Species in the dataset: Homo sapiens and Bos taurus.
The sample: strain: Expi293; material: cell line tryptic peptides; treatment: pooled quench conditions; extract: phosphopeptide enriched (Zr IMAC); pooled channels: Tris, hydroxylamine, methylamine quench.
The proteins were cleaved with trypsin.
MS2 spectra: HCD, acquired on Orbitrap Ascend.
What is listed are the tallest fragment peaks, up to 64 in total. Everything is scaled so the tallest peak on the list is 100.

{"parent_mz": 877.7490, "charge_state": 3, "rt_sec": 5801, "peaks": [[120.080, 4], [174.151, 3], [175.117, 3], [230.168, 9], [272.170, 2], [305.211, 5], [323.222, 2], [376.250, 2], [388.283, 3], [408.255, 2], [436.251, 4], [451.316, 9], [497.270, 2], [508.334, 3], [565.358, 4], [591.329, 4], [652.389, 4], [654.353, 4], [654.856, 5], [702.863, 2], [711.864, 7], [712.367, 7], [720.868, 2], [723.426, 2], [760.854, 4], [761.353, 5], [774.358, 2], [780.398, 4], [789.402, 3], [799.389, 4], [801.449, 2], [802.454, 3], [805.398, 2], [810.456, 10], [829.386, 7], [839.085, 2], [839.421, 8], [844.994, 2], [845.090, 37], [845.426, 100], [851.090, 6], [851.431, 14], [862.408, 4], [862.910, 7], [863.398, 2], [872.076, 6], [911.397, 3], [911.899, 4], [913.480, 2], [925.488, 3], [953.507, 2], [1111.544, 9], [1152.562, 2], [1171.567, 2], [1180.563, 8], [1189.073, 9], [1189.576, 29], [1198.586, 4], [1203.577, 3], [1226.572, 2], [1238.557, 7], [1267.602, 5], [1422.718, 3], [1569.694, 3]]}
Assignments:
m/z 451.316: y1+
m/z 508.334: y2+
m/z 565.358: y3+
m/z 652.389: y4+
m/z 723.426: y5+
m/z 810.456: y6+
m/z 925.488: y7+
m/z 1111.544: y9+
m/z 1226.572: y10+
m/z 436.251: b1+
m/z 799.389: b4+
m/z 591.329: b7++
m/z 760.854: b10++
m/z 911.397: b13++
m/z 654.353: b9-H3PO4++
m/z 1422.718: b10-H3PO4+
m/z 711.864: b10-H3PO4++
m/z 862.408: b13-H3PO4++
m/z 408.255: a1+
m/z 845.090: precursor-H3PO4+++
m/z 872.076: precursor-NH3+++
m/z 120.080: F immonium
m/z 305.211: cleaved tag
m/z 654.856: b9-H3PO4++ isotope
m/z 712.367: b10-H3PO4++ isotope
m/z 761.353: b10++ isotope
m/z 845.426: precursor-H3PO4+++ isotope
m/z 862.910: b13-H3PO4++ isotope
m/z 911.899: b13++ isotope
Ranking:
1) (+304.21)-MSFEILRGS(+79.97)DGEDSASGGK(+304.21) (confidence 99%)
Chemical formula: C95[13C]14H178N25[15N]4O41PS
Theoretical neutral mass: 2630.2544 Da
Intensity explained: 62%
Cleavages seen: 12 of 18
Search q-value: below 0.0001
Measured neutral mass: 2630.225 Da